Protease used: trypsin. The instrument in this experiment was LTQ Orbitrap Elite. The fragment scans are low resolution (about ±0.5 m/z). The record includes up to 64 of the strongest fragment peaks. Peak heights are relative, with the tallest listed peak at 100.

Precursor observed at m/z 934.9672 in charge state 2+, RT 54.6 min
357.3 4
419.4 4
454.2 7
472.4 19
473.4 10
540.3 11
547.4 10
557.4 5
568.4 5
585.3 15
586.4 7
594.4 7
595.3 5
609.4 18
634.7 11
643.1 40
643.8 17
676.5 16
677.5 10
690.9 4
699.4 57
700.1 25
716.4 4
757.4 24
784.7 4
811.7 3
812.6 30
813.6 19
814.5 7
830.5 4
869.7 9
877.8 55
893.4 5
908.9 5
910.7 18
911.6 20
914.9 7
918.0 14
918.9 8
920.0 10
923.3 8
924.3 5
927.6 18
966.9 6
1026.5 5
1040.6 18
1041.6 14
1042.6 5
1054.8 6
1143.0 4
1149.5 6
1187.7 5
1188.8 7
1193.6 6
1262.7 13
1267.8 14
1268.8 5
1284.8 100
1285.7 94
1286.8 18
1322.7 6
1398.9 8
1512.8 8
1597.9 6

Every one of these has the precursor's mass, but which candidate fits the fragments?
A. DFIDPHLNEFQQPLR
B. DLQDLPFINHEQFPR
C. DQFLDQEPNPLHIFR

Choice B, DLQDLPFINHEQFPR. Matching the b and y ions to the spectrum gives 2 for A, 19 for B and 2 for C.

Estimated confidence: 99%
Fragment assignments:
- b3+, 357.3
- y3+, 419.4
- b4-H2O+, 454.2
- b4+, 472.4
- y4+, 547.4
- a5+, 557.4
- b5-NH3+, 568.4
- b5+, 585.3
- b5+ 13C, 586.4
- y9++, 594.4
- y10++, 643.1
- y5+, 676.5
- y11++, 699.4
- y14++, 877.8
- y7+, 927.6
- y8+, 1040.6
- y8+ 13C, 1041.6
- y9+, 1187.7
- b10+, 1193.6
- y10-NH3+, 1267.8
- y10-NH3+ 13C, 1268.8
- y10+, 1284.8
- y10+ 13C, 1285.7
- b11+, 1322.7
- y12+, 1512.8
- b13+, 1597.9